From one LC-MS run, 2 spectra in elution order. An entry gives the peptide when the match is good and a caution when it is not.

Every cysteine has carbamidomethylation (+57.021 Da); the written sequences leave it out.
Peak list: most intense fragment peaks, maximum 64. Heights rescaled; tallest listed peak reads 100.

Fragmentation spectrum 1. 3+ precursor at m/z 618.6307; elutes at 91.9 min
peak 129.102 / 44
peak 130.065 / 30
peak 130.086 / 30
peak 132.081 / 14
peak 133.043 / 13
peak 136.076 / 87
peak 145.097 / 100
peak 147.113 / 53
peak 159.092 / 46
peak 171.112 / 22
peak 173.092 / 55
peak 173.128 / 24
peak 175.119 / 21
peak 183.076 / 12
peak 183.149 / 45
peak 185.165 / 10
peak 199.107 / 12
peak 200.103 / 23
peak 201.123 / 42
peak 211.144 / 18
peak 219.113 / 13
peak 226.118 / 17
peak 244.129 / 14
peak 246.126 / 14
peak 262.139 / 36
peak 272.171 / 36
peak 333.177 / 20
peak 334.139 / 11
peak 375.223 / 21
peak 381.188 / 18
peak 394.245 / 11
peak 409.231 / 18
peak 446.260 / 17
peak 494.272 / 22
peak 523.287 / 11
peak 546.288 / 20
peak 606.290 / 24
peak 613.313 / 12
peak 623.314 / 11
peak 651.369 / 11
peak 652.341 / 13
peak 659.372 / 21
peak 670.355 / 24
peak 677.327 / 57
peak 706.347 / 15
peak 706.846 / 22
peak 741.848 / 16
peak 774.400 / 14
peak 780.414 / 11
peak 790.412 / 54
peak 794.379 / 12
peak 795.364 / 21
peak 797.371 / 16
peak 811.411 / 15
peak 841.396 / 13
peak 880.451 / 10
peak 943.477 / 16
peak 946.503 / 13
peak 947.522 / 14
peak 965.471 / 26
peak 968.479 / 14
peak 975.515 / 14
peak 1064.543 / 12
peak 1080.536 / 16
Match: no confident match

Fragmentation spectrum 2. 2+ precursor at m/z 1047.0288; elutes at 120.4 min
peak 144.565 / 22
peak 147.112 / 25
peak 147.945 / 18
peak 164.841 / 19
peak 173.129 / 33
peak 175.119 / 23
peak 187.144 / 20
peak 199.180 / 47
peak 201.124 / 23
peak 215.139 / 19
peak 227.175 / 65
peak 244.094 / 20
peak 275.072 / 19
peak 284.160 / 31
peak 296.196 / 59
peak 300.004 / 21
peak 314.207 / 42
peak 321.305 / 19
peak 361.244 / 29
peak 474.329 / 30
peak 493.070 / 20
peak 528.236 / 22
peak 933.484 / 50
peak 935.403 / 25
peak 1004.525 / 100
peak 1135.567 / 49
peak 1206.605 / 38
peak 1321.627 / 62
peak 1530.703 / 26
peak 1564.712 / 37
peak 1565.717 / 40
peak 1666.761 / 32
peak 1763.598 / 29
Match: unknown

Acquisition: Biological source: Dicentrarchus labrax. Proteolysis: trypsin. Acquired on Q Exactive.